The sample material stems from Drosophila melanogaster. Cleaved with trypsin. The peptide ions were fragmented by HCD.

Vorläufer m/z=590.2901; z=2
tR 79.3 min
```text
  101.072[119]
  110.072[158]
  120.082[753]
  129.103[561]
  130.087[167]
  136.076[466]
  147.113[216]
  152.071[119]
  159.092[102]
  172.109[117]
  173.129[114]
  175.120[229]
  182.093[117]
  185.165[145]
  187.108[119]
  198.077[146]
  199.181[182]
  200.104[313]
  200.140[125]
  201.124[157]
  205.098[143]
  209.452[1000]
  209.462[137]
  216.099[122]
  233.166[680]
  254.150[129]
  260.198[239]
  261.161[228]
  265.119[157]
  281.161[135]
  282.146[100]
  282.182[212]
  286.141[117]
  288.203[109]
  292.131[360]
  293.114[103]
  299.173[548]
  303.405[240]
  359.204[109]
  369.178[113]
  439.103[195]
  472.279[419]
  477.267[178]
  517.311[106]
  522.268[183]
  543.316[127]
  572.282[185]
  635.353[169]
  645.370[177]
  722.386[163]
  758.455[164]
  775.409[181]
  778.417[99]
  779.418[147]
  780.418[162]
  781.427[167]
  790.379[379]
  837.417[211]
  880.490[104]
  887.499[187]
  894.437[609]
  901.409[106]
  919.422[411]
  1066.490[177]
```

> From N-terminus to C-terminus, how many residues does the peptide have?
Peptide length = 10 residues.

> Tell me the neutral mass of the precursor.
(m/z − 1.00728) × 2 = 1178.566 Da.

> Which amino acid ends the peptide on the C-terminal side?
Lysine, i.e. K.

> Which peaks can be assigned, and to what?
147.113 y1 +K, 260.198 y2 +L, 472.279 y4 +PD, 543.316 y5 +A, 790.379 y7 +SC[Carbamidomethyl], 919.422 y8 +E, 1066.490 y9 +F, 261.161 b2 +IF, 129.103 y1-18, 130.087 y1-17, 901.409 y8-18, 233.166 a2, 120.082 imm(F)

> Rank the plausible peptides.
{"IFESC[Carbamidomethyl]APDLK": "99%"}

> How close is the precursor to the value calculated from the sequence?
Calculation gives m/z 590.2894, hence an error of +1.3 ppm.